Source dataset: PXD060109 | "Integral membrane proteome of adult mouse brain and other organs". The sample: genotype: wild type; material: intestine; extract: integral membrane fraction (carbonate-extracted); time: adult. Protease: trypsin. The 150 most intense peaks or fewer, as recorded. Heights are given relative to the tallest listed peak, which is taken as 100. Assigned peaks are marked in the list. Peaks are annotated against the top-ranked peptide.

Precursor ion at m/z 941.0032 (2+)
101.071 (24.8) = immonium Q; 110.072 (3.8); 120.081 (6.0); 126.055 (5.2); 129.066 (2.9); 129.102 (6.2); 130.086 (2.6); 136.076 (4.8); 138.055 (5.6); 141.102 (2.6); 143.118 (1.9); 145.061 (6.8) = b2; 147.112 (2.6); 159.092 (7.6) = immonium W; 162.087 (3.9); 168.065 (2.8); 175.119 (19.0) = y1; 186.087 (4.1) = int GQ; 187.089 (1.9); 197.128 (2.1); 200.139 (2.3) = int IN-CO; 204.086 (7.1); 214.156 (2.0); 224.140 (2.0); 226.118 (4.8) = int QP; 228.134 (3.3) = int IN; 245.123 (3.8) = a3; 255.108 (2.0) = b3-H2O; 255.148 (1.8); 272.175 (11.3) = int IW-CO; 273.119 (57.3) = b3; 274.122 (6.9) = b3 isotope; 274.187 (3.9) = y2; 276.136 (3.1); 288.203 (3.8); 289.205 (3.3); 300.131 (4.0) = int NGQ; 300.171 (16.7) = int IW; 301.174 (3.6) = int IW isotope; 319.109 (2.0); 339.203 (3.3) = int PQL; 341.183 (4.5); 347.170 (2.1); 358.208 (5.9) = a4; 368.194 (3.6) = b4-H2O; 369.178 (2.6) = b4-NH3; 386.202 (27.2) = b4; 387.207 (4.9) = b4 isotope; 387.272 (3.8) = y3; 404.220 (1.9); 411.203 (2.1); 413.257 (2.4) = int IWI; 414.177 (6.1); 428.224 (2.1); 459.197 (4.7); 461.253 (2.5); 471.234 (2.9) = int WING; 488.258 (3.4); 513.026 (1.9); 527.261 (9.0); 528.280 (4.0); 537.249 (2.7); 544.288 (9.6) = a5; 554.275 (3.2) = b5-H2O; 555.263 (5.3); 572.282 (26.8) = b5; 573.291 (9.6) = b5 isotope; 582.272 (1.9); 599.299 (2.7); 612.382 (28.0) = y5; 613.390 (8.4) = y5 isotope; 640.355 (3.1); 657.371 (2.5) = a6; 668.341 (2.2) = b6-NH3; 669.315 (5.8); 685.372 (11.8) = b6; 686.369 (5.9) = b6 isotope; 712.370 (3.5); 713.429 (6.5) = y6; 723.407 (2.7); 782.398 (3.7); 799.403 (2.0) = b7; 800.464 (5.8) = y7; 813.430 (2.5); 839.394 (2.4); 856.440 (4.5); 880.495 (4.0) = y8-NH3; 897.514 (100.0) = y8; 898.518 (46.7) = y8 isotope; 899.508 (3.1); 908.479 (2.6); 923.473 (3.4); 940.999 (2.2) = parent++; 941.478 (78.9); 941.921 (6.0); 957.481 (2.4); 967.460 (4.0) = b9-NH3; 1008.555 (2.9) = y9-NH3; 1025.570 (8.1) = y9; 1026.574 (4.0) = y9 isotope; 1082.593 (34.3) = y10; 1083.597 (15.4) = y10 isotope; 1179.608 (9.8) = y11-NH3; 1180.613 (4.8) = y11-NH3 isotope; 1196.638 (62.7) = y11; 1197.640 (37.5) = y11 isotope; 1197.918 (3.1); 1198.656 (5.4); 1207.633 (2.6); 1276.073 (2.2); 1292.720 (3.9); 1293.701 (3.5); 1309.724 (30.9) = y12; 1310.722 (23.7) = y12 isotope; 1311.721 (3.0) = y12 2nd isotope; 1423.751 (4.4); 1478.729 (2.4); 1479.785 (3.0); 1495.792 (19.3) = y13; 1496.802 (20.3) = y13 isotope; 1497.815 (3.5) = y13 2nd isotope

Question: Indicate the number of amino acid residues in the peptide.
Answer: Its length is 17 residues.

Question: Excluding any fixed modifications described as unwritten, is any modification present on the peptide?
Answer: Negative.

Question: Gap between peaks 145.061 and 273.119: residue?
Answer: The spacing comes out at 128.058. That corresponds to glutamine (Q), residue mass 128.059.

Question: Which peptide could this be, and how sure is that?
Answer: SGQIWINGQPSTPQLVR - confident, 99%